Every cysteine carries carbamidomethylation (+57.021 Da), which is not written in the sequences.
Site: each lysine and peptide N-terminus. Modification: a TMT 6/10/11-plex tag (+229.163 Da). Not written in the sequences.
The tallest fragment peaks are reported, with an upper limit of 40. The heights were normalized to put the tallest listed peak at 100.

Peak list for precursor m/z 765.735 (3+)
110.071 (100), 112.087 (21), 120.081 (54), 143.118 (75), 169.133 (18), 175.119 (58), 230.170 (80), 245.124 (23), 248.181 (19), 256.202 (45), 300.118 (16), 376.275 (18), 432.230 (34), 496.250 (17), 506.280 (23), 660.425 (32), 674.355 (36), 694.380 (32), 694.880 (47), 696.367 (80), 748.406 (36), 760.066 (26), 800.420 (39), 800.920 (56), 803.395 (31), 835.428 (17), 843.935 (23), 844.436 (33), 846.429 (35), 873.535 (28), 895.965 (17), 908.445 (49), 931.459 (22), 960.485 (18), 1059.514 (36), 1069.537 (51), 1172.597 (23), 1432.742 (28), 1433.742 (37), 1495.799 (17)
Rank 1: FESNRPVSLQPDSISFSR (prob. 90%)
Modifications: only the fixed ones | Molecular formula: C98[13C]4H160N27[15N]O32 | Bond coverage: 7 of 17 | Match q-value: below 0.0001 | Protein: Karst, isoform E (kst, A8JNJ6) | Residues: 4259-4276 | Taxon: Drosophila melanogaster | Precursor neutral mass: 2294.183 Da | Order not shown by the fragments: F1-E2, S3-R5, P6-Q10, P11-D12, S15-S17
Fragment matches: {"y1": 175.12, "y4": 496.25, "y6": 696.37, "y8": 908.45, "y13": 1432.74, "b2": 506.28, "b5++": 432.23, "b10++": 694.38, "b12++": 800.42, "b13++": 843.94, "y2-NH3": 245.12, "b5-NH3": 846.43, "b13-NH3++": 835.43, "prec-NH3+++": 760.07, "PDS internal": 300.12, "imm. R-NH3": 112.09, "imm. F": 120.08, "cleaved tag": 230.17, "b10++ M+1": 694.88, "b12++ M+1": 800.92, "b13++ M+1": 844.44, "y13 M+1": 1433.74}

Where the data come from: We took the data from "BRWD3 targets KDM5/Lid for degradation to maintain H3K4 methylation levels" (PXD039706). Species: Drosophila melanogaster. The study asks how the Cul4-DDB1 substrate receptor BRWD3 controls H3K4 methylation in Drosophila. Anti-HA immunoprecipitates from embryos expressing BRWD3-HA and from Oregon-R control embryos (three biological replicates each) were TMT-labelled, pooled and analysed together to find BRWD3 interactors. Sample details: material: embryos; time: 18-24 h after egg laying; extract: anti-HA immunoprecipitation; mixed conditions: BRWD3-HA IP and Oregon-R control IP, 3 replicates each. The protein sample was treated with trypsin for digestion. Instrument: Orbitrap Fusion; fragmentation: HCD.